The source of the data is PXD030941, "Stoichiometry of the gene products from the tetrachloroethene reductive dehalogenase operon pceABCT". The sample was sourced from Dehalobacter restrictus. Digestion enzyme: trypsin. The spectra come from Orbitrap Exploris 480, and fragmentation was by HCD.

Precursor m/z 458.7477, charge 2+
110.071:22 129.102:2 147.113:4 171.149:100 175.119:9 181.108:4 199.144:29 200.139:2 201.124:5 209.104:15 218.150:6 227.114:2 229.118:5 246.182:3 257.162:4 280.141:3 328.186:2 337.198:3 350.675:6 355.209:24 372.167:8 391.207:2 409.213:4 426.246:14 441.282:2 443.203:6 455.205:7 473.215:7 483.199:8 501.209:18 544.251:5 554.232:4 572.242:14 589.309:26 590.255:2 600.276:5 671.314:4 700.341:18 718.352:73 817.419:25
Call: VVEYAHAK, probability 99%
Elemental formula: C42H65N11O12 | Mass error: -0.6 ppm | Share of listed intensity explained: 84% | Backbone bonds with an ion: 7 of 7 | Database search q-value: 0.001 | Organism: Dehalobacter restrictus | Neutral mass: 915.481 Da
Identified fragments: y1 (147.113); y2 (218.150); y3 (355.209); y4 (426.246); y5 (589.309); y6 (718.352); y7 (817.419); y7^2+ (409.213); b2 (199.144); b3 (328.186); y1-18 (129.102); y2-18 (200.139); y2-17 (201.124); y3-18 (337.198); y6-18 (700.341); y6-18^2+ (350.675); a2 (171.149); internal-AH-28 (181.108); internal-AH (209.104); internal-VE (229.118); internal-AHA (280.141); internal-YAH (372.167); internal-YAHA (443.203); internal-EYAH (501.209); immonium H (110.071)